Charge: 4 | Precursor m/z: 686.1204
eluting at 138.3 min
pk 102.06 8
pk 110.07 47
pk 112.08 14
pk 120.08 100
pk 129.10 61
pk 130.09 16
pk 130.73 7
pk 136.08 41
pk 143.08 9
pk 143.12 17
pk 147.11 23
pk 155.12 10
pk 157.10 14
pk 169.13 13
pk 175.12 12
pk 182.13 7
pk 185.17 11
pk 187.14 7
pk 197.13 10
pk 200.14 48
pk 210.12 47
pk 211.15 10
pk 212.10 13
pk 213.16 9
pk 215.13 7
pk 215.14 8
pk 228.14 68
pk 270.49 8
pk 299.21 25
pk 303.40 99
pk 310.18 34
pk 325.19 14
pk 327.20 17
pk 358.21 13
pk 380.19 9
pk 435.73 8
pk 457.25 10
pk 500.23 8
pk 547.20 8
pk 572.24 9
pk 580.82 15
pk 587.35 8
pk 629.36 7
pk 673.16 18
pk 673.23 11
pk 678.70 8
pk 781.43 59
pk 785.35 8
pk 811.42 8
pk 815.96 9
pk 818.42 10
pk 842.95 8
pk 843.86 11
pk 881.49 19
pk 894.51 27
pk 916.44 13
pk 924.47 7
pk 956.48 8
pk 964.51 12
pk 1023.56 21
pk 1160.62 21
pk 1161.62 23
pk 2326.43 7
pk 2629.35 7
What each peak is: y1 (147.11) | y2 (310.18) | y3 (457.25) | y6 (781.43) | y7 (894.51) | y8 (1023.56) | y9 (1160.62) | y9^2 (580.82) | y13^2 (815.96) | b1 (157.10) | b2 (228.14) | b3 (327.20) | y1-NH3 (130.09) | b2-H2O (210.12) | a1 (129.10) | a2 (200.14) | a3 (299.21) | internal-VP-CO (169.13) | internal-VP (197.13) | internal-PI (211.15) | internal-PN (212.10) | internal-IPN (325.19) | internal-PIF (358.21) | internal-LHE (380.19) | imm(E) (102.06) | imm(H) (110.07) | imm(F) (120.08) | imm(Y) (136.08) | y9 13C (1161.62)
Best hit: (+27.99)-KAVADGRGDNVPIFLHEIPNLFYK (30%)
Observed mass: 2740.452 Da

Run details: Sample from Drosophila melanogaster. For digestion, trypsin was used. How were the ions fragmented? By HCD.